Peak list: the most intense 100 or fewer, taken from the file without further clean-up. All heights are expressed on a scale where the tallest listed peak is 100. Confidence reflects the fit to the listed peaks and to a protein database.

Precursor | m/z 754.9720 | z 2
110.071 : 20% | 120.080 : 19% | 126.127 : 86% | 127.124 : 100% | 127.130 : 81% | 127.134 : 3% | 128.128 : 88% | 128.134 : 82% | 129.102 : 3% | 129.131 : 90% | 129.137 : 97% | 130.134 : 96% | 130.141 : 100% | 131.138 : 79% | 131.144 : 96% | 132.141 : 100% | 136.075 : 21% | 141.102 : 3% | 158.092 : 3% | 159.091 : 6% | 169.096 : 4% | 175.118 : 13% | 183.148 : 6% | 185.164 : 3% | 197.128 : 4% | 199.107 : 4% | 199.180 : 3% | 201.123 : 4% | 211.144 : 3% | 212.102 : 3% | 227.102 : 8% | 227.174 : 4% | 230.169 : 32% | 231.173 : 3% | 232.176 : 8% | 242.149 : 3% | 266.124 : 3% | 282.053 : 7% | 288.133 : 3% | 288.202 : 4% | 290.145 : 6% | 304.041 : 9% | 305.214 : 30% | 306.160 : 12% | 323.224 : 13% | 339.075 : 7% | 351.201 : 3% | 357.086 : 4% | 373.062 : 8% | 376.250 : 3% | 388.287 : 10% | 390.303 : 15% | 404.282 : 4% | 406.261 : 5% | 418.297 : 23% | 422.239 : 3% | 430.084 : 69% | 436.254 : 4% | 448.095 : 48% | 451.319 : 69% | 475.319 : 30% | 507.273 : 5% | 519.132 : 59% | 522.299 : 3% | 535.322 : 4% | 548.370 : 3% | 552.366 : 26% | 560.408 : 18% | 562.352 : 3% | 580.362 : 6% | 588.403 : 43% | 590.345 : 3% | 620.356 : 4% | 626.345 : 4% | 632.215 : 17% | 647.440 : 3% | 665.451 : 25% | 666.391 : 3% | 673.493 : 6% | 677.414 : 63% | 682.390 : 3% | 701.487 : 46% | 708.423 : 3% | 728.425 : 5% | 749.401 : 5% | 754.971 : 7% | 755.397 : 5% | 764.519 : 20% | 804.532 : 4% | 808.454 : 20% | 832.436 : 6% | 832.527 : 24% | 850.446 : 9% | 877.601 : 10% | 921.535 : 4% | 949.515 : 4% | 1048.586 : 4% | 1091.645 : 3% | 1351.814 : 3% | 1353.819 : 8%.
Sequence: (+304.21)-LGLLMPEK(+304.21)
Certainty: 99%
Modifications: a TMTpro tag on the N-terminus and a TMTpro tag on K8 | Theoretical neutral mass: 1507.9293 Da | Precursor error: +0.1 ppm | Matched intensity: 70% | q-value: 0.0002 | Taxon: Mus musculus | Precursor neutral mass: 1507.929 Da | Residues whose order the peaks leave open: none
Identified fragments: y1 451.32 | y2 580.36 | y3 677.41 | y4 808.45 | y5 921.54 | y7 1091.65 | b1 418.30 | b2 475.32 | b3 588.40 | b4 701.49 | b5 832.53 | y2-H2O 562.35 | a1 390.30 | a3 560.41 | a4 673.49 | a5 804.53 | parent++ 754.97 | tag ion 305.21 | reporter ion 126.13 | reporter ion 127.12 | reporter ion 127.13 | reporter ion 127.13 | reporter ion 128.13 | reporter ion 128.13 | reporter ion 129.13 | reporter ion 129.14 | reporter ion 130.13 | reporter ion 130.14 | reporter ion 131.14 | reporter ion 131.14 | reporter ion 132.14

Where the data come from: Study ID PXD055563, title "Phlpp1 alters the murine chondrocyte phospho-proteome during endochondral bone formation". The sample was sourced from Mus musculus. The sample: material: chondrocytes; extract: total protein (unenriched); fraction: 10. Digestion of the proteins employed trypsin. MS instrument: Orbitrap Fusion Lumos.